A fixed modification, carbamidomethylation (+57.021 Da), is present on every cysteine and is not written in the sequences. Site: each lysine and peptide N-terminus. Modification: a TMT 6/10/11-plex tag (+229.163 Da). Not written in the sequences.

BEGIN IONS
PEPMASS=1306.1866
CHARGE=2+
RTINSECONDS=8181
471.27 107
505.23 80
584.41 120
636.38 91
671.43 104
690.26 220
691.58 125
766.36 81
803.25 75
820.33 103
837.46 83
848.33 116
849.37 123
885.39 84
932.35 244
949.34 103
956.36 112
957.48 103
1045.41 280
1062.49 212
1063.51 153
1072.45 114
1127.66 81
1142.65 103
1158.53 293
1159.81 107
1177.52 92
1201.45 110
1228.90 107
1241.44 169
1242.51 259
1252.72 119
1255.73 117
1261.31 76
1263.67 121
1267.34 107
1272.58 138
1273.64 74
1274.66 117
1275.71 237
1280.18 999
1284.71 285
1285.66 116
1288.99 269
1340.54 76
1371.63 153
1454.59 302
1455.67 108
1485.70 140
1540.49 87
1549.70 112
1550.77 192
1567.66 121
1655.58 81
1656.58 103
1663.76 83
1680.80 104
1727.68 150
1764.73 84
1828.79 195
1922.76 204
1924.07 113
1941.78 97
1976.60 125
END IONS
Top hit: QLLSLTNQCFDIEEEVSK
Match probability: 0.99
Not ruled out: none
Modified residues: only the fixed ones | Error: -1.2 ppm | Explained intensity: 16% | Protein match: Serine/threonine-protein kinase TBK1 (Tbk1, Q9WUN2) | Position in protein: 629-646 | Measured neutral mass: 2610.359 Da | Stretches of unproven order: Q1-L2, L5-T6, N7-Q8, C9-F10, E15-K18
Fragment assignments: 691.58 y4, 820.33 y5 +E, 949.34 y6 +E, 1062.49 y7 +I, 1177.52 y8 +D, 471.27 b2 +QL, 584.41 b3 +L, 671.43 b4 +S, 885.39 b6 +LT, 1127.66 b8 +NQ, 1549.70 b11 +CFD, 803.25 y5-NH3, 766.36 b5-H2O, 1063.51 y7 M+1

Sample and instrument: Taxon: Mus musculus. Sample conditions: strain: C57BL/6J background; material: hippocampus; time: postnatal day 20; extract: total proteome (phospho-enrichment flow-through), high-pH reversed-phase fraction; tmt mix: 5 control and 5 Ndr1/2 double knockout hippocampi; fraction: high-pH fraction 4. The peptides result from digestion with trypsin. The fragmentation method was CID, and the measurements were made on Orbitrap Eclipse. The fragment scans are low resolution (about ±0.5 m/z).